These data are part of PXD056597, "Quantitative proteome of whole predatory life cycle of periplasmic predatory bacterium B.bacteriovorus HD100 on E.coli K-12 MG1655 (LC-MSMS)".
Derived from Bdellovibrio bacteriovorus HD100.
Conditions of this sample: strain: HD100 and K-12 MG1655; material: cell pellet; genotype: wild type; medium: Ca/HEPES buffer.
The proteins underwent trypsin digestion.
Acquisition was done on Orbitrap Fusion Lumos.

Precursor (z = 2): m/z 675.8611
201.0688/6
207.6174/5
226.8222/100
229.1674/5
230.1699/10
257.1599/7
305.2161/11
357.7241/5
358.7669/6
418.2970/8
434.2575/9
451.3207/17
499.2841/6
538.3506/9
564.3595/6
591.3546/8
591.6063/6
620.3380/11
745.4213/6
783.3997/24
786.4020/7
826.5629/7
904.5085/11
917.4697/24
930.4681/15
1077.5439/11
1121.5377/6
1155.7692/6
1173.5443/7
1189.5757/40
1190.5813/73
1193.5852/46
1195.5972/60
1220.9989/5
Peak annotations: 917.4697 -> y6; 434.2575 -> b1 +(tmtpro)-E; 620.3380 -> b2 +W; 783.3997 -> b3 +Y; 930.4681 -> b4 +F; 1077.5439 -> b5 +F; 257.1599 -> y2-NH3; 305.2161 -> cleaved tag
Peptide matches: {"(tmtpro)-EWYFFVR": "95%"}
PTMs: a TMTpro tag on the N-terminus | Elemental formula: C62[13C]7H92N12[15N]2O14 | Matched intensity: 19% | Cleavages seen: 5 of 6 | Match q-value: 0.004 | Protein: Iron-sulfur cluster-binding protein (Bd2614, Q6MK02) | Organism: Bdellovibrio bacteriovorus | Order taken from the database: V6-R7